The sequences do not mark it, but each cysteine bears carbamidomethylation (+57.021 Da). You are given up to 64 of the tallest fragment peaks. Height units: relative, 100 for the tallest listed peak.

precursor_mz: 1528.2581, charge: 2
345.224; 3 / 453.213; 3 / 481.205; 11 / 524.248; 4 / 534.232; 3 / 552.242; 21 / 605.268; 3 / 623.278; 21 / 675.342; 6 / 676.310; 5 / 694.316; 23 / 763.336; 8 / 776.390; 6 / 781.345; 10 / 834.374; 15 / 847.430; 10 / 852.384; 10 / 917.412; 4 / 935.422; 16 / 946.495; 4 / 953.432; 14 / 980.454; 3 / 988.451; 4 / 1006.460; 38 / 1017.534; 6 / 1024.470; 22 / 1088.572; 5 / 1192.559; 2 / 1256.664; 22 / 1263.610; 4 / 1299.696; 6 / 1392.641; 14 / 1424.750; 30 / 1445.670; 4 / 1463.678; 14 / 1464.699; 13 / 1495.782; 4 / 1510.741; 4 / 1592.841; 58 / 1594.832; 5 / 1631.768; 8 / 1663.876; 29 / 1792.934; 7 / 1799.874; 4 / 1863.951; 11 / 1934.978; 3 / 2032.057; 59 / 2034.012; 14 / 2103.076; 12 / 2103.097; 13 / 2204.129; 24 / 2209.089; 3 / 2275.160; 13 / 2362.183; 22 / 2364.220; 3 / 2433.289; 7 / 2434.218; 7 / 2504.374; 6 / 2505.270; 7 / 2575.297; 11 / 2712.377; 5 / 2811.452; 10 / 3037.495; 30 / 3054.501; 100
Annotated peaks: 345.224 = y3 | 675.342 = y7 | 776.390 = y8 | 847.430 = y9 | 946.495 = y10 | 1017.534 = y11 | 1088.572 = y12 | 1256.664 = y14 | 1424.750 = y16 | 1495.782 = y17 | 1592.841 = y18 | 1663.876 = y19 | 1792.934 = y20 | 1863.951 = y21 | 1934.978 = y22 | 2032.057 = y23 | 2103.076 = y24 | 2204.129 = y25 | 2275.160 = y26 | 2362.183 = y27 | 2575.297 = y30 | 2712.377 = y31 | 2811.452 = y32 | 481.205 = b4 | 552.242 = b5 | 623.278 = b6 | 694.316 = b7 | 781.345 = b8 | 852.384 = b9 | 953.432 = b10 | 1024.470 = b11 | 1192.559 = b13 | 1263.610 = b14 | 1392.641 = b15 | 1463.678 = b16 | 1631.768 = b18 | 1799.874 = b20 | 2209.089 = b25 | 534.232 = b5-H2O | 605.268 = b6-H2O | 676.310 = b7-H2O | 763.336 = b8-H2O | 834.374 = b9-H2O | 935.422 = b10-H2O | 1006.460 = b11-H2O | 1445.670 = b16-H2O | 453.213 = a4 | 524.248 = a5
Likeliest peptide: EDVHAAASATAPAAEAPAPAPAAAVATGGSEAVR
Probability: 0.99
Modified residues: none
Molecular formula: C129H207N39O47
Precursor error: +0.3 ppm
Intensity explained: 74%
Protein match: Dihydrolipoamide acetyltransferase component of pyruvate dehydrogenase complex (pdhC, A0ABY3Z3B4)
Protein positions: 211-244

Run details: Taxon: Streptomyces rimosus subsp. rimosus. Sample details: material: cells. Enzyme used for proteolysis: trypsin. The instrument was Q Exactive HF. Where isotope peaks gave a fragment's charge, it was converted to its singly charged m/z.